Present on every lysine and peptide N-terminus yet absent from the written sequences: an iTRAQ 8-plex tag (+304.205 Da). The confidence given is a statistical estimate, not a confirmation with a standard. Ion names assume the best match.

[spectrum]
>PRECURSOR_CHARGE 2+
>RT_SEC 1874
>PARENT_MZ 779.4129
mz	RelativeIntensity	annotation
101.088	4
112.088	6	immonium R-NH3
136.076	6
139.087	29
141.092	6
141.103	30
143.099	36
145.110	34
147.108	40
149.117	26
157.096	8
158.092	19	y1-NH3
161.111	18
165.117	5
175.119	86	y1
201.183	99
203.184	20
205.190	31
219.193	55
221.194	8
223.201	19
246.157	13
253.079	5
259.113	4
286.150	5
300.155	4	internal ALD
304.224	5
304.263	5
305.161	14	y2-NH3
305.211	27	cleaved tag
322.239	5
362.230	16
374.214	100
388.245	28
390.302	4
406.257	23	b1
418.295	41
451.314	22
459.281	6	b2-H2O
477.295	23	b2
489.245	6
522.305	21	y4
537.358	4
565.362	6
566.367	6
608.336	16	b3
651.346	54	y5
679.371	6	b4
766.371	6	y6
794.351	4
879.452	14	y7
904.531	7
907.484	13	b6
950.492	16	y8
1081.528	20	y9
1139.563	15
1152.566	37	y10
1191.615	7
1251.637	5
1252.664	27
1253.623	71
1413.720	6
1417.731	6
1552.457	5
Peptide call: TAMALDESLFR
Probability correct: 99%
Also possible: none in contention
Error: -4.0 ppm; Explained intensity: 31%; Backbone bonds with an ion: 8 of 10; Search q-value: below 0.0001

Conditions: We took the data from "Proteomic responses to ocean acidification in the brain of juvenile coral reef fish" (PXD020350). The sample was obtained from Acanthochromis polyacanthus. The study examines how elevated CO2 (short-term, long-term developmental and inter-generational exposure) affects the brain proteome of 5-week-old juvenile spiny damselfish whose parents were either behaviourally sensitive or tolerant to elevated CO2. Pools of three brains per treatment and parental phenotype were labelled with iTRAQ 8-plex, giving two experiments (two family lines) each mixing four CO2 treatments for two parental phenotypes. Sample conditions: material: whole brain; time: juvenile, 5 weeks old; extract: protein, tryptic peptides, SCX fractionated; mixed channels: control and elevated CO2 (short-term, long-term, inter-generational) for sensitive and tolerant parental phenotypes. Digestion: trypsin. Run on Q Exactive HF.